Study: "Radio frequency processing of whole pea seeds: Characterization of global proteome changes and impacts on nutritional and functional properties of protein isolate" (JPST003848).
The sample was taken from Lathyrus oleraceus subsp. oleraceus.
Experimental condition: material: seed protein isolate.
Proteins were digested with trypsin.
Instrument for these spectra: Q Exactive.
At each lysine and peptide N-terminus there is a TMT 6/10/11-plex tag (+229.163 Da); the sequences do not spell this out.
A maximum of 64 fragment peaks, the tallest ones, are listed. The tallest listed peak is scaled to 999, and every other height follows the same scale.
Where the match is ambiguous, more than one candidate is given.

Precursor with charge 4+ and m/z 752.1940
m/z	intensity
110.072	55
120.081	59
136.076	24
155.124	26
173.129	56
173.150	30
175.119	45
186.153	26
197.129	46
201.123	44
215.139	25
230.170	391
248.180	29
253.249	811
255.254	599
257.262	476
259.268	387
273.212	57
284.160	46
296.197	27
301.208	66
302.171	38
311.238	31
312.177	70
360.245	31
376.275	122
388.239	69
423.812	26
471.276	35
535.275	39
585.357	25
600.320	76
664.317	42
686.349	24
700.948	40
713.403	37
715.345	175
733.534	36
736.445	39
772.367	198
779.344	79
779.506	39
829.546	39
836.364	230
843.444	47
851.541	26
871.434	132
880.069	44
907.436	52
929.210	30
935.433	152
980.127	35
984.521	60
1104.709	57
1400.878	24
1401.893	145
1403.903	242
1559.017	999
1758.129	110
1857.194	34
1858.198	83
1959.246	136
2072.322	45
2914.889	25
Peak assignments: y7 = 1559.017; tag ion = 230.170; y11 = 1959.246; y1 = 376.275; y10 = 1858.198; b4-CH4SO = 600.320; b2 = 388.239; b1 = 301.208; y5 = 1104.709; a1 = 273.212; int. TVT-H2O = 284.160; y12 = 2072.322; y9²⁺ = 880.069; b4 = 664.317; y8²⁺ = 829.546; b3 = 535.275; int. TVT = 302.171; int. PKEE = 713.403; y2 = 733.534; y11²⁺ = 980.127; b3-CH4SO = 471.276; a2 = 360.245; y3²⁺ = 423.812
Possible sequences:
#1 ASM(+15.99)ENGVLTVTVPKEEIKK - 0.90
Molecular formula: C122[13C]16H237N27[15N]4O39S
Monoisotopic mass: 3004.7654 Da
Intensity explained: 35%
Cleavages seen: 14 of 18
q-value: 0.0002
Order not shown by the fragments: N5-V7, P13-K14